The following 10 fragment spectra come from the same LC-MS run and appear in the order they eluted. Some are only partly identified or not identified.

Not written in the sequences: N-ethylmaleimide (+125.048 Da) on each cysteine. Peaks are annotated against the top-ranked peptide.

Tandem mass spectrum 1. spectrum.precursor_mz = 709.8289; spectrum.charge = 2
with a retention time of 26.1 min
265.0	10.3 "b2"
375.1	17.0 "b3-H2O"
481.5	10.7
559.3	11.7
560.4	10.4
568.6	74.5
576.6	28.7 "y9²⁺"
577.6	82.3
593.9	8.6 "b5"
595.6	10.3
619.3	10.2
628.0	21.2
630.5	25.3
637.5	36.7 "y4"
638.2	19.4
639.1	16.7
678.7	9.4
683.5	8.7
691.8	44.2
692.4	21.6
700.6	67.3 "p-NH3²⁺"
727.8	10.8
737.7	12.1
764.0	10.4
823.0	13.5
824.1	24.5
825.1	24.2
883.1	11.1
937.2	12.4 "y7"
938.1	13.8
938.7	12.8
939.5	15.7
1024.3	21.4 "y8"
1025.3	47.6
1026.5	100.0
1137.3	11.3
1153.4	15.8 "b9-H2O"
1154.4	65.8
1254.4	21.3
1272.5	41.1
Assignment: YTQSNSVCYVK isolated at M+2
Probability: 95%
Other possibilities: nothing close

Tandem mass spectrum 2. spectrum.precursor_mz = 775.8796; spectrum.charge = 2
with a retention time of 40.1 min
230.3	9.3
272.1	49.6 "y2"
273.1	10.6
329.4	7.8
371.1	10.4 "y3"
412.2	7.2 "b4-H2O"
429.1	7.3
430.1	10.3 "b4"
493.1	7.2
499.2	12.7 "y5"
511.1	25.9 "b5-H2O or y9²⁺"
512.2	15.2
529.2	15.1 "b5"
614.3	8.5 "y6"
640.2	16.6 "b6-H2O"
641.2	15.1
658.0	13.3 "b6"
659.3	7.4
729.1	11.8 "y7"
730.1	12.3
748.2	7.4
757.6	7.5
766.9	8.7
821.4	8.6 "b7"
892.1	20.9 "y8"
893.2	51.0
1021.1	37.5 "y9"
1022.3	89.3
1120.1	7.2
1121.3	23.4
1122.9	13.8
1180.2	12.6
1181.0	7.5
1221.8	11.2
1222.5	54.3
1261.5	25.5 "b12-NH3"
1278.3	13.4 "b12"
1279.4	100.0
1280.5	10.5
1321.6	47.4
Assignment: TQVTVEYDDAGVPR isolated at M+1
Probability: 99%
Other possibilities: nothing close

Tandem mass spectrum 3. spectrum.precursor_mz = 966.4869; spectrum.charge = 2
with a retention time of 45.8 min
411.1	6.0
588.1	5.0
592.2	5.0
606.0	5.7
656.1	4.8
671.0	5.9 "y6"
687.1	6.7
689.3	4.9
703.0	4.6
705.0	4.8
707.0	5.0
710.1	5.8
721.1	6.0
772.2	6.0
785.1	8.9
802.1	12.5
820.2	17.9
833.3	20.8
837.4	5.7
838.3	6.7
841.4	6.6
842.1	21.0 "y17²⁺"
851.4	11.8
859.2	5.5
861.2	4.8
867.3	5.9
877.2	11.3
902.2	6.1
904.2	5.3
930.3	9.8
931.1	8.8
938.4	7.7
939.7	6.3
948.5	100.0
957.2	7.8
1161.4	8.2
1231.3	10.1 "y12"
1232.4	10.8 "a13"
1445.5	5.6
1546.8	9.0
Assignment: TFHTGGVASSSDITQGLPR isolated at M+1
Probability: 55%
Other possibilities: nothing close

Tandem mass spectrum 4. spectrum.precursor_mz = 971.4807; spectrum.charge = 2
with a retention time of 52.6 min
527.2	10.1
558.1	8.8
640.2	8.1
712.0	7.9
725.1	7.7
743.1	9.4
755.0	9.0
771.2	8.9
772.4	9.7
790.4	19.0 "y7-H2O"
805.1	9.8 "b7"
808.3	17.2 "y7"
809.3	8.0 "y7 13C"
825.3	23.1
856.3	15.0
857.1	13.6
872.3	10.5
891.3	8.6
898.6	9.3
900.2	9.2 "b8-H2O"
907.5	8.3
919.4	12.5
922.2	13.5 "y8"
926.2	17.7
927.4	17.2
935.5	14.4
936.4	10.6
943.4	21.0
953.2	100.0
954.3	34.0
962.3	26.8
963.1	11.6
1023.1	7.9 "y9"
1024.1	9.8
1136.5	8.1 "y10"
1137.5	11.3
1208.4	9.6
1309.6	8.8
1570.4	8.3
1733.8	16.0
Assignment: HAYNFTAITNPTVNSYK isolated at M+1
Probability: 80%
Other possibilities: nothing close

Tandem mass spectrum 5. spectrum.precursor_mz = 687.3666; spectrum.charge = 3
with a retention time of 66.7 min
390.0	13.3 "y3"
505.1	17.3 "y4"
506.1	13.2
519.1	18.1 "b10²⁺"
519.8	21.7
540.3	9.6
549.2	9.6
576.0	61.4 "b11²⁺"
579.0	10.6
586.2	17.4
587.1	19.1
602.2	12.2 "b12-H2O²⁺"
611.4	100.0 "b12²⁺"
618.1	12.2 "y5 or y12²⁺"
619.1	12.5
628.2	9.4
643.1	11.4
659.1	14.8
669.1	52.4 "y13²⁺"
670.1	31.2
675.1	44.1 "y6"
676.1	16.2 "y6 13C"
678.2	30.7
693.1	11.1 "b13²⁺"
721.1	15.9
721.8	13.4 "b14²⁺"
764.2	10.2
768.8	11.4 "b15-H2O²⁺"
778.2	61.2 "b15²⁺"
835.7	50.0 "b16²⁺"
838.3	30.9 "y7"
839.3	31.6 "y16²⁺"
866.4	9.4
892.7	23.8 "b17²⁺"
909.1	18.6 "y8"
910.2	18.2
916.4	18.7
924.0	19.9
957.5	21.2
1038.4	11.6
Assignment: RIINEPTAAALAYGLDNEK isolated at M+1
Probability: 98%
Other possibilities: nothing close

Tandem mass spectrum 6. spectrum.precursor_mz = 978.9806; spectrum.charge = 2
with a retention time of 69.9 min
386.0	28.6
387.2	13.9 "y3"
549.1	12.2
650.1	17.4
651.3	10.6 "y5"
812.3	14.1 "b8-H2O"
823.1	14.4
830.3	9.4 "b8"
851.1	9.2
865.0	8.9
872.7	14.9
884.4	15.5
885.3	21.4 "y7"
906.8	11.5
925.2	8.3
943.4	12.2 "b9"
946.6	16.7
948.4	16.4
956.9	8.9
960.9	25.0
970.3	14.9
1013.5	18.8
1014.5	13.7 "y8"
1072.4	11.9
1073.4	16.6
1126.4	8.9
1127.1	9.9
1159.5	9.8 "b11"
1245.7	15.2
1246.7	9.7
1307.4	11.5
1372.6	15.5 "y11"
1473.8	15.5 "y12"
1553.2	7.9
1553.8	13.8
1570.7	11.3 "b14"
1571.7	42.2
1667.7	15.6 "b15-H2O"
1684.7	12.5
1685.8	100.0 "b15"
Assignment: IVVTATNMLESM(ox)TYN(deam)PR
Probability: 75%
Other possibilities: IVVTATNMLESM(ox)TYNPR isolated at M+1, 15%
Either deamidation, or the instrument picked a heavier isotope.

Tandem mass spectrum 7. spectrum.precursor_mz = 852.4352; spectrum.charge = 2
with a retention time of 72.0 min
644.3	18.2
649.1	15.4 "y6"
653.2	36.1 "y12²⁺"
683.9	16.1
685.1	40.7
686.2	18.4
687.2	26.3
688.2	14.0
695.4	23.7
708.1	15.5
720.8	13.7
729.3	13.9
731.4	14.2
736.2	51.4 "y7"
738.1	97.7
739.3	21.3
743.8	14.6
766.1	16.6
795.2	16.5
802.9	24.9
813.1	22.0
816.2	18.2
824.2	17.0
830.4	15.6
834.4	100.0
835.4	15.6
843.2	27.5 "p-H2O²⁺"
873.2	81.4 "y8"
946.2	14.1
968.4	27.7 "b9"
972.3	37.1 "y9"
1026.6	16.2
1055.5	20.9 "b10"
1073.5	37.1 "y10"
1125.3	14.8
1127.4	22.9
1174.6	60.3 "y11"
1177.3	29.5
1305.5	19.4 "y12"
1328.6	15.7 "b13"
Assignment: LDGLMTTVHSTTATQK
Probability: 99%
Other possibilities: nothing close

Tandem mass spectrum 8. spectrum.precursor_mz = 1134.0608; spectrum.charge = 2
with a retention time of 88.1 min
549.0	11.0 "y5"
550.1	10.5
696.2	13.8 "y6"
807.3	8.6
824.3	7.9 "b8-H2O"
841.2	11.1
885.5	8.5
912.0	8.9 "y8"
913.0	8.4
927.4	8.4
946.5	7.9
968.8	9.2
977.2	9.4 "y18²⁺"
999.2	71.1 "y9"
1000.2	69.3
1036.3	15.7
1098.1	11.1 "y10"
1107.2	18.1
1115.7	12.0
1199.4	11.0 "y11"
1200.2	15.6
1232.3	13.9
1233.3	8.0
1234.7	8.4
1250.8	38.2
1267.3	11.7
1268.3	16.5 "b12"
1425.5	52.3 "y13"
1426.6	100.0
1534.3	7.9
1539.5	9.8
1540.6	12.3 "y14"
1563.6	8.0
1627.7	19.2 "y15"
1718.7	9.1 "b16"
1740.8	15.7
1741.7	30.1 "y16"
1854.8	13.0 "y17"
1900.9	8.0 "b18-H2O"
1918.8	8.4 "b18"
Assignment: EAIVINSN(deam)PETVSTDFSISDK
Probability: 65%
Other possibilities: EAIVINSNPETVSTDFSISDK isolated at M+1, 20%
Either deamidation, or the instrument picked a heavier isotope.

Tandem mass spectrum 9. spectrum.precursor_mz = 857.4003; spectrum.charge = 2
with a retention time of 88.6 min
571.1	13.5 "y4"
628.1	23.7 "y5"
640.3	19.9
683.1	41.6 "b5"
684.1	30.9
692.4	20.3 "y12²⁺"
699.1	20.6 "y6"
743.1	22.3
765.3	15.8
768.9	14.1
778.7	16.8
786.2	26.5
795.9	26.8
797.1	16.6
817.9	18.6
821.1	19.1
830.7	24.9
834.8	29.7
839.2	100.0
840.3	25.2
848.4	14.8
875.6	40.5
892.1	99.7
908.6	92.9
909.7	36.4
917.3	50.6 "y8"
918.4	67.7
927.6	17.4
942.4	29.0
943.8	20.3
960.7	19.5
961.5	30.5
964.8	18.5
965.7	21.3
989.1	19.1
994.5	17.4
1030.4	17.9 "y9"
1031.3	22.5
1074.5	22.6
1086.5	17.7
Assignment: CTTDHISMAGPWLR isolated at M+1
Probability: 99%
Other possibilities: nothing close

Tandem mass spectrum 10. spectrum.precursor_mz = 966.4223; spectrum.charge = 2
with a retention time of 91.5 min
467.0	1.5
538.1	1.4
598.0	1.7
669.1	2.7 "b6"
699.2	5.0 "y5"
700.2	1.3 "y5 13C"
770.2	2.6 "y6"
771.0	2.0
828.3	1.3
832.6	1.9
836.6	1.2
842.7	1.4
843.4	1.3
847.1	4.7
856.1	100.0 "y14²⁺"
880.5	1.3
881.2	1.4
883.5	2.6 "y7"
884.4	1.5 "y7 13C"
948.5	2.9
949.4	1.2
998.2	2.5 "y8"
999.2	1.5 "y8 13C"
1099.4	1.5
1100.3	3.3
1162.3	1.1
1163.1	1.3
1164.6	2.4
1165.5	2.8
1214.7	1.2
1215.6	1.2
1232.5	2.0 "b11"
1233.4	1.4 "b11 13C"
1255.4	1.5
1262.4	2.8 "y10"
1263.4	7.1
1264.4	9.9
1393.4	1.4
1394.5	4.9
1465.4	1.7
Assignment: GYPGYMYTDLATMYER isolated at M+1
Probability: 99%
Other possibilities: nothing close

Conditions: Cleaved with trypsin. Note that the data were acquired on Orbitrap Fusion Lumos with CID fragmentation. Fragment masses are of low resolution, good to about 0.5 m/z.